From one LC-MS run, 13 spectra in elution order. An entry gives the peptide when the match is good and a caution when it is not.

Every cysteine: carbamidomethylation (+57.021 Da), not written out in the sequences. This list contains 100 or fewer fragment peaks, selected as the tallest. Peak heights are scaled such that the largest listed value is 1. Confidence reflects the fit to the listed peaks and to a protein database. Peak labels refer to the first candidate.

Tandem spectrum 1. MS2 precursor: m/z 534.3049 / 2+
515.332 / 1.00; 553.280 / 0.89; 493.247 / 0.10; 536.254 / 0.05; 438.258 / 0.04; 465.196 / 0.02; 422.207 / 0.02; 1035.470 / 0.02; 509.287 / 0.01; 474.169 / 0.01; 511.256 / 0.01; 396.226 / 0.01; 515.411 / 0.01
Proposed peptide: no peptide assigned
Measured neutral mass: 1066.595 Da

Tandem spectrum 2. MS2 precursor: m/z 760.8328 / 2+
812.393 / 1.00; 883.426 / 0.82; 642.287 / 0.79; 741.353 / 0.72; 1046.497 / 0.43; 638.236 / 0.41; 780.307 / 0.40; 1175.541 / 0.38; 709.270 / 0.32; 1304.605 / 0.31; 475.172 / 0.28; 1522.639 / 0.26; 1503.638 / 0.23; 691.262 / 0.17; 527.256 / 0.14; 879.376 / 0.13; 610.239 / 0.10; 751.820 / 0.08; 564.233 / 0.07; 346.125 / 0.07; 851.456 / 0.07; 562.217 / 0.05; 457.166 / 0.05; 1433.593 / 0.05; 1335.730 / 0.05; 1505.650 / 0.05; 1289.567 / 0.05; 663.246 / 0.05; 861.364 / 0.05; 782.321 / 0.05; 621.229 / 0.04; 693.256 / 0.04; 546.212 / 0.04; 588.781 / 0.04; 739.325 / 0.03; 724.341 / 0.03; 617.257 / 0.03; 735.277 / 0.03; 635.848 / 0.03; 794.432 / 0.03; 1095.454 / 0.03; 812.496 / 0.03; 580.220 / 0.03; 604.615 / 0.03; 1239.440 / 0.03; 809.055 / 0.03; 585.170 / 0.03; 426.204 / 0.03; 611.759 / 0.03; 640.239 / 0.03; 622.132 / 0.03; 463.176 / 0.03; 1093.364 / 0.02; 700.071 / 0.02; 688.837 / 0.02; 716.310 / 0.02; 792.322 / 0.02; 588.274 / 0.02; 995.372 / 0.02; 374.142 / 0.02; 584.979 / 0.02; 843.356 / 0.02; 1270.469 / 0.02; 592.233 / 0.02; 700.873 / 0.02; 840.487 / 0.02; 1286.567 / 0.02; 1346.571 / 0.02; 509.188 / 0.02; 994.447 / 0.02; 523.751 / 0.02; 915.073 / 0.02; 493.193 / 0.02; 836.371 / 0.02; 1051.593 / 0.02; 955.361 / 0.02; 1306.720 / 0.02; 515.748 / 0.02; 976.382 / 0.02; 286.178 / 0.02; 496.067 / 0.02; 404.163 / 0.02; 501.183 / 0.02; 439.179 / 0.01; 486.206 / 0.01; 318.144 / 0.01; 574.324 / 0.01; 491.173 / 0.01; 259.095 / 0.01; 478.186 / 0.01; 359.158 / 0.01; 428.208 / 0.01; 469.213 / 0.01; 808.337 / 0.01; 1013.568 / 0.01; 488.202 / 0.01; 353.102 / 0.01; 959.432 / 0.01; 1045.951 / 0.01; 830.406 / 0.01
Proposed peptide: not identified
Measured neutral mass: 1519.651 Da

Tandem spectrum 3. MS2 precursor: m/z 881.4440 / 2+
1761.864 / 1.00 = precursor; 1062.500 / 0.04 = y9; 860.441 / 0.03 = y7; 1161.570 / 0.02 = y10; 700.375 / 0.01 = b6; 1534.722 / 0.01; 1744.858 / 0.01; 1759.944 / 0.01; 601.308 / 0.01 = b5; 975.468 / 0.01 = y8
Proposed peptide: LNELMVSDPEKEETK
Assignment confidence: fairly confident
Runners-up: n/a
Calculated mass: 1760.8502 Da; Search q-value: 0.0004; Measured neutral mass: 1760.873 Da

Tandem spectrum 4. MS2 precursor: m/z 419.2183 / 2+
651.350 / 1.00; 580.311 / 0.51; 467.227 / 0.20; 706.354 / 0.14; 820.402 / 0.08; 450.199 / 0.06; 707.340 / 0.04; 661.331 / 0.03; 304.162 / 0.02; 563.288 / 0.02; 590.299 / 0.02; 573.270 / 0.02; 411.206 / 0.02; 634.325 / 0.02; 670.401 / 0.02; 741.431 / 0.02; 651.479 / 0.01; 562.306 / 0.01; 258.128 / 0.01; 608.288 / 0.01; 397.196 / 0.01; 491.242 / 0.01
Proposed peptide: unassigned
Measured neutral mass: 836.422 Da

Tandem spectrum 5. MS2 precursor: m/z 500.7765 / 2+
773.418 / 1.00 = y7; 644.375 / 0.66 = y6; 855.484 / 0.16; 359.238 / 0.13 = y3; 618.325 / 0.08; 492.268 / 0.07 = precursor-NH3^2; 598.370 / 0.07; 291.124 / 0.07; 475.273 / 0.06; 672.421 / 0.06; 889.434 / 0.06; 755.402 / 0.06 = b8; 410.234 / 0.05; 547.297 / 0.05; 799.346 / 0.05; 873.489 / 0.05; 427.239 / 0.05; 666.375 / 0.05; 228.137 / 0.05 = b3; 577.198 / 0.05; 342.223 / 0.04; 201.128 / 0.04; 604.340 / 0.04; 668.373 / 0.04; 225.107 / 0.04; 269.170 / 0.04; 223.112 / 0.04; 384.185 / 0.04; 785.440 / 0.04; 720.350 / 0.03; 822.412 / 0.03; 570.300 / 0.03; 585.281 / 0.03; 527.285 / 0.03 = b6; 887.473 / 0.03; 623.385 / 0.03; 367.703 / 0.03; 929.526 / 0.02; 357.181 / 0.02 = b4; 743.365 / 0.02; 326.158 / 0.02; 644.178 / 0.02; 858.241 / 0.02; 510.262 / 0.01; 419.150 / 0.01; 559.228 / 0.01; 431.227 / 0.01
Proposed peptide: AGVEGIDIAR
Assignment confidence: leaning
Runners-up: n/a
Measured neutral mass: 999.538 Da

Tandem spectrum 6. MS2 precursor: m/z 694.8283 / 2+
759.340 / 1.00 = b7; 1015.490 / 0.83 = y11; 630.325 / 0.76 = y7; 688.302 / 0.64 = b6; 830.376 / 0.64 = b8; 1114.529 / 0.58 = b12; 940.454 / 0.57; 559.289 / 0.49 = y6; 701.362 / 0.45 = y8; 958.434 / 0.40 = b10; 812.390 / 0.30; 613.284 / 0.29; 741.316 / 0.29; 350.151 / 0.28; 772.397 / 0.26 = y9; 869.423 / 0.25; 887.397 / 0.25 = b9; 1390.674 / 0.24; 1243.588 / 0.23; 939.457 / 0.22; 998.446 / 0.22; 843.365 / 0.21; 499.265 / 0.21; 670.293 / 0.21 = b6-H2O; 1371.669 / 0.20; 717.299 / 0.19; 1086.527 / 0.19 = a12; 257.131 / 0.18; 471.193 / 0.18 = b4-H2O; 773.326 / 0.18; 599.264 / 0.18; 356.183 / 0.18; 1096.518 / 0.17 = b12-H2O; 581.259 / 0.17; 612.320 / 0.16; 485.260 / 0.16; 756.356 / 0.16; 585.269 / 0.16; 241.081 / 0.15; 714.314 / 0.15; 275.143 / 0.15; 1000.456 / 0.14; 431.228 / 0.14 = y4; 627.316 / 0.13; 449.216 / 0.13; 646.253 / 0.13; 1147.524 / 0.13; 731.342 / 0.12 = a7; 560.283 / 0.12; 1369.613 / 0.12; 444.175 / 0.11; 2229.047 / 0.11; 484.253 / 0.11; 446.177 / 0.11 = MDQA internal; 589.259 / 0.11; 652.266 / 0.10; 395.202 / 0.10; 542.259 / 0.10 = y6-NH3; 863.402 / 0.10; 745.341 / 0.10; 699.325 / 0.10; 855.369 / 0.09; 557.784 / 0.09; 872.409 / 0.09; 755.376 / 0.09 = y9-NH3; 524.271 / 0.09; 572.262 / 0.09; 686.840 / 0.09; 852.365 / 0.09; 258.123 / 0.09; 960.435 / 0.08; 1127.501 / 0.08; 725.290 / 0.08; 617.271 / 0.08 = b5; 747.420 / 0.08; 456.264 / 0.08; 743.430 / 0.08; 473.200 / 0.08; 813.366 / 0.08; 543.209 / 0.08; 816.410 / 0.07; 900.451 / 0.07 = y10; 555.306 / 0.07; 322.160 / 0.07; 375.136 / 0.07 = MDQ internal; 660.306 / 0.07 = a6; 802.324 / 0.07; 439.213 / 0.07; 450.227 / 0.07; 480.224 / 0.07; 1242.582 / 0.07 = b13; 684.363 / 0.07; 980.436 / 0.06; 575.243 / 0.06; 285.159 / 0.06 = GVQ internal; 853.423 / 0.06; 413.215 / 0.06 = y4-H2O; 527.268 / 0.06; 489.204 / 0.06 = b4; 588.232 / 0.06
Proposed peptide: EIMDQAAAGAGVQQ
Assignment confidence: confident
Runners-up: n/a
Calculated mass: 1387.6402 Da; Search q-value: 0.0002; Taxon: Phytophthora nicotianae; Measured neutral mass: 1387.642 Da

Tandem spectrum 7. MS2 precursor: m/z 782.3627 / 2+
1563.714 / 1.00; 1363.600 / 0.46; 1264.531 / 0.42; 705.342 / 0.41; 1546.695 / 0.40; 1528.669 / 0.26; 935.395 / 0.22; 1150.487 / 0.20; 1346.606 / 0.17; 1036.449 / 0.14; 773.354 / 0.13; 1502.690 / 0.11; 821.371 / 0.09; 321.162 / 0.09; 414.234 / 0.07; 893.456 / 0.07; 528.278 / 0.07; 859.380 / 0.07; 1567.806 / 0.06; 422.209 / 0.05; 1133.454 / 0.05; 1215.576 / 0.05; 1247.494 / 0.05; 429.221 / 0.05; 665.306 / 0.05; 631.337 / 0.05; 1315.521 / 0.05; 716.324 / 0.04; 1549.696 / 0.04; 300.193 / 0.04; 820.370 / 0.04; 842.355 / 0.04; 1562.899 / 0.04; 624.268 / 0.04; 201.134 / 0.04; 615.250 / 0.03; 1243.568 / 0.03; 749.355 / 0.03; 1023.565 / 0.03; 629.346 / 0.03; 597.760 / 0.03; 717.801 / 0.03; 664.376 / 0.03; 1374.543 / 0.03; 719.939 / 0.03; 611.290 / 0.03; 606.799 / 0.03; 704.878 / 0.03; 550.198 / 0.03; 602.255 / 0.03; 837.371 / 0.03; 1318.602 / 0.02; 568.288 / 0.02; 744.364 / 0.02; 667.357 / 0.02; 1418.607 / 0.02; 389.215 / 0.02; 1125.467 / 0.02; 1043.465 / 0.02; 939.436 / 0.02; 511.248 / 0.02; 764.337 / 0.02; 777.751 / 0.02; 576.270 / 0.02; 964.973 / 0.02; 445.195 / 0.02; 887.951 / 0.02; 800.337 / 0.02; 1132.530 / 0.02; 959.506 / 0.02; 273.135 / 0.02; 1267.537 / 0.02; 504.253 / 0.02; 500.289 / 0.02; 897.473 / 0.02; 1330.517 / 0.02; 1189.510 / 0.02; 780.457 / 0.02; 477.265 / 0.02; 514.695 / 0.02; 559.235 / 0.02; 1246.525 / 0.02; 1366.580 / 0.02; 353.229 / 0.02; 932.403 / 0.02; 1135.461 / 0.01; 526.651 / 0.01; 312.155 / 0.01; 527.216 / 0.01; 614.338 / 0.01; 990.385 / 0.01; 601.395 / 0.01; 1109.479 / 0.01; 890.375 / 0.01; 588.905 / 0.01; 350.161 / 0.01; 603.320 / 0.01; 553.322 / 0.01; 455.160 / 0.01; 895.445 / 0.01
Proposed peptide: none found
Measured neutral mass: 1562.711 Da

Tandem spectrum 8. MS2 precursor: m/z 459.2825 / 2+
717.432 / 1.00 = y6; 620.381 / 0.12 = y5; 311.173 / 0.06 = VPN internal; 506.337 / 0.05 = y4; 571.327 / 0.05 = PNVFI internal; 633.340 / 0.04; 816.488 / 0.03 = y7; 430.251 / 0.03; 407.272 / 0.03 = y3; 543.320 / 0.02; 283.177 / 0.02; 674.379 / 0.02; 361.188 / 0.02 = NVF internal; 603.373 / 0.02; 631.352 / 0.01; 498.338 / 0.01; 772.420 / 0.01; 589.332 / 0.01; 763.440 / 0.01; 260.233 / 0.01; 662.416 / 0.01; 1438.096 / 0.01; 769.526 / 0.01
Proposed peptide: TVPNVFIK
Assignment confidence: fairly confident
Runners-up: n/a
Calculated mass: 916.5382 Da; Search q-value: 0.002; Taxon: Phytophthora nicotianae; Measured neutral mass: 916.550 Da

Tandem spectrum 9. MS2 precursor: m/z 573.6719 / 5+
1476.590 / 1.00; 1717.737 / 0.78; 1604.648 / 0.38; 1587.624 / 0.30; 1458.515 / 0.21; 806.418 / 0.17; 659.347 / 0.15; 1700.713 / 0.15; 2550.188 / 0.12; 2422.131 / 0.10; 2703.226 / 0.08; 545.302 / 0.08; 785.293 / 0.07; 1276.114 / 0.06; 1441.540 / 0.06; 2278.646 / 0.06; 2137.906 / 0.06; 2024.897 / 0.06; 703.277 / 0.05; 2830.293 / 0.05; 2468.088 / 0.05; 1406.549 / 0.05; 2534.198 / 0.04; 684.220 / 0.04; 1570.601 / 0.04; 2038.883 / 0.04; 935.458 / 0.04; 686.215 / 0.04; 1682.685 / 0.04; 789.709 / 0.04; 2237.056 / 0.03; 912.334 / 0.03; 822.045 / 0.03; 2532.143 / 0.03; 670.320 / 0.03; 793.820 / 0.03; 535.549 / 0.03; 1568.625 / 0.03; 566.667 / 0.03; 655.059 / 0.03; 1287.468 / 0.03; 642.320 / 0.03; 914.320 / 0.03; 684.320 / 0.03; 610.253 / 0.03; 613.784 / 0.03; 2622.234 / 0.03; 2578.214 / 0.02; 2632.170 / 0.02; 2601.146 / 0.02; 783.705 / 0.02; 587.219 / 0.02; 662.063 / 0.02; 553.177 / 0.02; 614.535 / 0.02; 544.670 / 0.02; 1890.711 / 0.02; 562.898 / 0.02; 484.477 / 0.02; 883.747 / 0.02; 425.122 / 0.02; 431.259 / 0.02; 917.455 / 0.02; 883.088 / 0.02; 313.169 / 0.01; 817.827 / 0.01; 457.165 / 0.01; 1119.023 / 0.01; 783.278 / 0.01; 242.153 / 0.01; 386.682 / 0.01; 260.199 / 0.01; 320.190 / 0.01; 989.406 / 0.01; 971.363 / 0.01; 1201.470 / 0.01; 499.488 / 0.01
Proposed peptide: no reliable match
Measured neutral mass: 2863.323 Da

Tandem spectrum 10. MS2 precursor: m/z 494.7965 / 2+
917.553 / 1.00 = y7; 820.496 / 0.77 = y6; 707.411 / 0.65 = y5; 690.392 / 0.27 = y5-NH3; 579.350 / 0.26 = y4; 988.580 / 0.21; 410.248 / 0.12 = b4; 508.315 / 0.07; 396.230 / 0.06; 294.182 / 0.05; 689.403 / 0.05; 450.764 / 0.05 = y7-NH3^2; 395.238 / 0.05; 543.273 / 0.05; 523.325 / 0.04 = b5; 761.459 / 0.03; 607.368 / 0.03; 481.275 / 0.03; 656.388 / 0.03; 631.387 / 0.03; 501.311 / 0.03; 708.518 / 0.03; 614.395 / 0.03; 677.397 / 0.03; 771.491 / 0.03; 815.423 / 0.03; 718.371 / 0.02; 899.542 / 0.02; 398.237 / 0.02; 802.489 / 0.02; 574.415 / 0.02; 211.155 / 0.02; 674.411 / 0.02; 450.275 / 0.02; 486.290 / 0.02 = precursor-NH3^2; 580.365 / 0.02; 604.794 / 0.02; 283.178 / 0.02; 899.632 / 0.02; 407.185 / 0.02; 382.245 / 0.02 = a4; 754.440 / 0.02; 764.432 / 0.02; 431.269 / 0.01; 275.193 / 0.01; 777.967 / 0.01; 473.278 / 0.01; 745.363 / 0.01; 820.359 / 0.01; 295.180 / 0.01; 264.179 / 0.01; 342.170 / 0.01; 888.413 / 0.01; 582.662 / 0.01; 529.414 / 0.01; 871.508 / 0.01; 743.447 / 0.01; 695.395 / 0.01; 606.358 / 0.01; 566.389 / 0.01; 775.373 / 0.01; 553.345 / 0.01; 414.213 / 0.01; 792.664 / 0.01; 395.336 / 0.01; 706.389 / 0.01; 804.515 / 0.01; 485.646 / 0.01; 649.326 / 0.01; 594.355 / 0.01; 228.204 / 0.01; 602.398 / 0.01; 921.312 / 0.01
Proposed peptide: APLQLKYR
Assignment confidence: leaning
Runners-up: n/a
Measured neutral mass: 987.578 Da

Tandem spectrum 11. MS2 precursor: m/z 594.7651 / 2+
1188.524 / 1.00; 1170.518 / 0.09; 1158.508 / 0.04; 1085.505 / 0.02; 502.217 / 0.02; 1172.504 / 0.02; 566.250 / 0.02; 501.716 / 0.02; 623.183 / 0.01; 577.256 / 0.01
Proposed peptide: no reliable match
Measured neutral mass: 1187.516 Da

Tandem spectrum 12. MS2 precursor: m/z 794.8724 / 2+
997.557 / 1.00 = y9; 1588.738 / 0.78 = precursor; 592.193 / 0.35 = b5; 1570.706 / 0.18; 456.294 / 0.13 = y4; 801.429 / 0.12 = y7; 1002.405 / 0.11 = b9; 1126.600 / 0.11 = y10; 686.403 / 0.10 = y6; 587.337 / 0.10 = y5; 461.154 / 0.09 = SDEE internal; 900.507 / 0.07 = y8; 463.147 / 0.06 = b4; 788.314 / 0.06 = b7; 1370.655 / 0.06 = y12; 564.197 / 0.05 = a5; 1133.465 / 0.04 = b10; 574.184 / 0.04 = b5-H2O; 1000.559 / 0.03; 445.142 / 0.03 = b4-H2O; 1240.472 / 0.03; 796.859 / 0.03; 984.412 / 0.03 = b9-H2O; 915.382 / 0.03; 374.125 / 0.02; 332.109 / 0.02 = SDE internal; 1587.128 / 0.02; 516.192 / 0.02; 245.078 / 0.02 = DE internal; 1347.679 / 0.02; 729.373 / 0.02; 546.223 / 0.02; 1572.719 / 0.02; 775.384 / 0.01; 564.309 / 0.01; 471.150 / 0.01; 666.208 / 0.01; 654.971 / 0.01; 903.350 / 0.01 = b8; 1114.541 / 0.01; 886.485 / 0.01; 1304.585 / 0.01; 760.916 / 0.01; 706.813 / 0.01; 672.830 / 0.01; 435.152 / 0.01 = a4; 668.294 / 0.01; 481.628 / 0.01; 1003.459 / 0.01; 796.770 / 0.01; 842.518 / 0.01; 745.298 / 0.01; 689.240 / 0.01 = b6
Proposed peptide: MSDEEPVDVMPAIR
Assignment confidence: confident
Runners-up: n/a
Calculated mass: 1587.7273 Da; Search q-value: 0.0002; Measured neutral mass: 1587.730 Da

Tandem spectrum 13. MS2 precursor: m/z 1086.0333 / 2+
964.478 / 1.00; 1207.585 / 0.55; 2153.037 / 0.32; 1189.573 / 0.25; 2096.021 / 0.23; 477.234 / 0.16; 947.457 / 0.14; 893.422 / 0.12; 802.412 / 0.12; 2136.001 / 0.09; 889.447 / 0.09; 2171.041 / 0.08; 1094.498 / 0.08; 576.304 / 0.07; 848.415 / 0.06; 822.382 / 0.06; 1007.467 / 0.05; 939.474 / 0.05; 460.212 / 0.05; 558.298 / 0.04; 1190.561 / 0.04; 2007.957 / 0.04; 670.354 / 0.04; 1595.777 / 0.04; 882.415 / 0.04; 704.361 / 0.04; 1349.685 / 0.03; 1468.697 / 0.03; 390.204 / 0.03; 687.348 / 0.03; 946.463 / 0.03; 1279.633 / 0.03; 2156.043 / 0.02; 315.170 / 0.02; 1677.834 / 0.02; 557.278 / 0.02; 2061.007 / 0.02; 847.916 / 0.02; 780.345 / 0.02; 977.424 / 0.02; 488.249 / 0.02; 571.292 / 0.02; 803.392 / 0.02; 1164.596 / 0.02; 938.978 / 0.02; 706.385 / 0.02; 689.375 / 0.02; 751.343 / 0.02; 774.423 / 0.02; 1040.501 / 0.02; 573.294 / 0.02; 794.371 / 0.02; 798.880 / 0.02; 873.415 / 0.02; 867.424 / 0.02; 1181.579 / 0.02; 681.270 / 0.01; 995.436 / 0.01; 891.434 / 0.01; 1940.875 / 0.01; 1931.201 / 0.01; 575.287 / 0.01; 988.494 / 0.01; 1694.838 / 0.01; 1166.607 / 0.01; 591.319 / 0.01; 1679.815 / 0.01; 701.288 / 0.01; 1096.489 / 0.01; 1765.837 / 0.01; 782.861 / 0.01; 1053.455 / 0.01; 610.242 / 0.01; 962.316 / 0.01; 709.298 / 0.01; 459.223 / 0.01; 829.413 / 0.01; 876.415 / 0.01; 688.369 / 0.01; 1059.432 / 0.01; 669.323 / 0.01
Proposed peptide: unknown
Measured neutral mass: 2170.052 Da

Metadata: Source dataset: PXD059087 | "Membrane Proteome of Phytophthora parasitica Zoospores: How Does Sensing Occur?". Derived from Phytophthora nicotianae. The sample: material: zoospore flagella membrane fraction; time: zoospore stage; medium: V8 liquid medium, then 2% water agar for 7 days, zoospores released in water; extract: membrane-enriched (Mem-PER), SDS-PAGE gel band in-gel tryptic digest. Cleaved with trypsin. Acquisition instrument: timsTOF Pro.